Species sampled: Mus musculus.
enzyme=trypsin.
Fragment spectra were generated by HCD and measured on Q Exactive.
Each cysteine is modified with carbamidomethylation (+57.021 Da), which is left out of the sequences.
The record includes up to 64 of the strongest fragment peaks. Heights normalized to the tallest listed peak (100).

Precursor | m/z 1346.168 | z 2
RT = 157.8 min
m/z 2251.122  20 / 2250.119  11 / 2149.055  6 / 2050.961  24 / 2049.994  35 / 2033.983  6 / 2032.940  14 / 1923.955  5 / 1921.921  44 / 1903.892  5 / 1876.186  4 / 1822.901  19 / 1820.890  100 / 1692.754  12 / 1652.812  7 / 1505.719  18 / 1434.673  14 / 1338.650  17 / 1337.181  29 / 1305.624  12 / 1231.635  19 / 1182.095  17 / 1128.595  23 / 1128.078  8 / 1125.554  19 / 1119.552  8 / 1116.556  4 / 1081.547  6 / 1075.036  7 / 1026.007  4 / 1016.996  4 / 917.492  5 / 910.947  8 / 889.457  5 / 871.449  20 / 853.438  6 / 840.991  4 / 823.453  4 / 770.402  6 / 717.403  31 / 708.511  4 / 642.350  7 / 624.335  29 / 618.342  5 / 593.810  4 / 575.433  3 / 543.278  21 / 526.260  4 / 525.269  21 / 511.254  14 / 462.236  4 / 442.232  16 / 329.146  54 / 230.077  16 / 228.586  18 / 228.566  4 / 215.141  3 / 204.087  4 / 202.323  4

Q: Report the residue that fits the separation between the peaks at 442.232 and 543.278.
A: Subtraction gives 101.046, which matches the residue mass of threonine (T) (101.048).

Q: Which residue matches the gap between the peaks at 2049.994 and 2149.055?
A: The spacing of 99.061 matches valine (V), whose residue mass is 99.068.

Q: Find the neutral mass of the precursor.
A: Taking the proton mass 1.00728 off the m/z and then multiplying by 2 gives 2690.321 Da.

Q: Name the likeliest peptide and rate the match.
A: {"NDVITVQTPAFAESVTEGDVRWEK": "99%"}

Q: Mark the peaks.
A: internal IT at 215.141 | b2 at 230.077 | b3 at 329.146 | b4 at 442.232 | y3 at 462.236 | b5-H2O at 525.269 | b5-NH3 at 526.260 | b5 at 543.278 | y4 at 618.342 | b6-H2O at 624.335 | b6 at 642.350 | y5 at 717.403 | b7 at 770.402 | b8-H2O at 853.438 | b8 at 871.449 | y7 at 889.457 | y16++ at 910.947 | y18-NH3++ at 1016.996 | y19++ at 1075.036 | y20-H2O++ at 1116.556 | y9 at 1119.552 | y20++ at 1125.554 | y21++ at 1182.095 | y22++ at 1231.635 | y11 at 1305.624 | parent-H2O++ at 1337.181 | y12 at 1434.673 | y13 at 1505.719 | y14 at 1652.812 | y16 at 1820.890 | y17-H2O at 1903.892 | y17 at 1921.921 | y18-NH3 at 2032.940 | y18 at 2049.994 | y19 at 2149.055 | y20 at 2250.119 | y20 isotope at 2251.122

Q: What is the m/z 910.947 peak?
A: Ion: y16++. m/z: 910.947. Corresponds to the last 16 residues (PAFAESVTEGDVRWEK), charge 2+.

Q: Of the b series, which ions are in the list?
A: b2, b3, b4, b5, b6, b7 and b8.